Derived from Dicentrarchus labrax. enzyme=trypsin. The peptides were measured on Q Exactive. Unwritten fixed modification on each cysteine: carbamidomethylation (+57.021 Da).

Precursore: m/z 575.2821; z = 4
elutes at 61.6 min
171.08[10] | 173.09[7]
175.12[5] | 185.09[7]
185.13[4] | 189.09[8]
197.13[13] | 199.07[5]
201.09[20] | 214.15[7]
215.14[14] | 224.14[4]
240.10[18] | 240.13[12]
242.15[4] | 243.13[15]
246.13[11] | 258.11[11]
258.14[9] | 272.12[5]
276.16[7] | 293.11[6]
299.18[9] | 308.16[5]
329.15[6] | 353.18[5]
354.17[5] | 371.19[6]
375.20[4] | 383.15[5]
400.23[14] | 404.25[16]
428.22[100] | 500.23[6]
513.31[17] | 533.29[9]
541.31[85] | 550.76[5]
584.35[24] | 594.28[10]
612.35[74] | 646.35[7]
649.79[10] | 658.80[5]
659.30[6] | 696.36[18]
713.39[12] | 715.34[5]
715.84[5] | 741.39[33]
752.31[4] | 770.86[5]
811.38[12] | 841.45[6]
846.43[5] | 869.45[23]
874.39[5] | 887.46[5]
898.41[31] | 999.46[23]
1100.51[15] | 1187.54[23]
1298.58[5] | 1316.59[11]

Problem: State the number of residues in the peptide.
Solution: The peptide has 20 residues.

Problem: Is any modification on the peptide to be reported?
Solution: No, none to report.

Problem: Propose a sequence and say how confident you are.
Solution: RAAEIAEQLESTTSDYEKEK [0.99]

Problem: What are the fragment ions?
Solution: 171.08 (int ST-H2O), 173.09 (int AE-CO), 185.13 (int IA), 189.09 (int ST), 201.09 (int AE), 214.15 (int QL-CO), 215.14 (int EI-CO), 240.10 (int EQ-H2O), 242.15 (int QL), 243.13 (int EI), 258.11 (int EQ), 258.14 (y2-H2O), 272.12 (int AAE), 276.16 (y2), 293.11 (int YE), 299.18 (b3), 329.15 (int AEQ), 371.19 (b7++), 400.23 (a4), 404.25 (y3), 428.22 (b4), 500.23 (y8++), 513.31 (a5), 533.29 (y4), 541.31 (b5), 550.76 (y9++), 584.35 (a6), 594.28 (y10++), 612.35 (b6), 649.79 (y11-H2O++), 658.80 (y11++), 659.30 (y11++ M+1), 696.36 (y5), 713.39 (a7), 715.34 (y12++), 715.84 (y12++ M+1), 741.39 (b7), 770.86 (y13-NH3++), 811.38 (y6), 841.45 (a8), 869.45 (b8), 898.41 (y7), 999.46 (y8), 1100.51 (y9), 1187.54 (y10), 1298.58 (y11-H2O), 1316.59 (y11)

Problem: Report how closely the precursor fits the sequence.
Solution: The calculated m/z comes out at 575.2829, for an error of -1.3 ppm.

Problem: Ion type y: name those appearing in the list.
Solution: y2, y3, y4, y5, y6, y7, y8, y9, y10, y11 and y12.

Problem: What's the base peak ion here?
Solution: m/z 428.22 is assigned as b4, that is, the first 4 residues (RAAE), charge 1+.